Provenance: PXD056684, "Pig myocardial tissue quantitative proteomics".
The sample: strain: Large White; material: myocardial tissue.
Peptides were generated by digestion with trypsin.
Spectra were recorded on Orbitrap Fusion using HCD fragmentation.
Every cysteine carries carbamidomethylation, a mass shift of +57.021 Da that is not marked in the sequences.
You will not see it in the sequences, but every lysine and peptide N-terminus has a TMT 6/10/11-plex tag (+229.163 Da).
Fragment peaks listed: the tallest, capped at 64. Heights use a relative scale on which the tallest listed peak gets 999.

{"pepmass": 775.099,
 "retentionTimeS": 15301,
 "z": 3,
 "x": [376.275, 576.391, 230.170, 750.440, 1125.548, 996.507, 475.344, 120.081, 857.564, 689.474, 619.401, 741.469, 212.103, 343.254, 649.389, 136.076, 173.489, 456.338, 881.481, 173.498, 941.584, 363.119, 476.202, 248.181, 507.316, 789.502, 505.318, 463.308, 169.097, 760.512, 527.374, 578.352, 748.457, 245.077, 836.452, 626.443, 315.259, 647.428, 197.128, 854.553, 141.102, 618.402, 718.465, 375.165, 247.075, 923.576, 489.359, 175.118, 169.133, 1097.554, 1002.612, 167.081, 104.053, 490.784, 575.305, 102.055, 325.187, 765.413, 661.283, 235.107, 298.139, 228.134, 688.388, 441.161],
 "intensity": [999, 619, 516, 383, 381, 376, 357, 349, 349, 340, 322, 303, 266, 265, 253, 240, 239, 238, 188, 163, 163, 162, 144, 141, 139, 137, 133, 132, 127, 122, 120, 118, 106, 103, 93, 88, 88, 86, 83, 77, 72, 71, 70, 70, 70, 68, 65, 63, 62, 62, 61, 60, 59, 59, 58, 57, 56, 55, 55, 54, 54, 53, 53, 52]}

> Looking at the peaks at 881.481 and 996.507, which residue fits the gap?
The observed gap, 115.026, agrees with the residue mass of aspartate (D), 115.027.

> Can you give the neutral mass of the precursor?
M = (m/z − 1.00728) × 3 = 2322.275 Da.

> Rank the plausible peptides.
ILYMMDEINNPALTVK, probability 99%

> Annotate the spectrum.
ion	m/z
imm. E	102.055
imm. M	104.053
imm. Y	136.076
internal-PA-CO	141.102
internal-PA	169.097
internal-NP	212.103
internal-IN	228.134
tag ion	230.170
internal-DE	245.077
internal-MD	247.075
a_1	315.259
b_1	343.254
y_1	376.275
b_2	456.338
y_2	475.344
y_3	576.391
b_3	619.401
y_4	689.474
b_4	750.440
y_5	760.512
y_6	857.564
b_5	881.481
b_6	996.507
a_7	1097.554
b_7	1125.548

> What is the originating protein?
Cytochrome c oxidase subunit 2 (MT-CO2, P50667), residues 83 to 98; the same sequence is also encoded elsewhere (other genes: 2).

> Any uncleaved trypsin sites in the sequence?
Missed cleavages: none.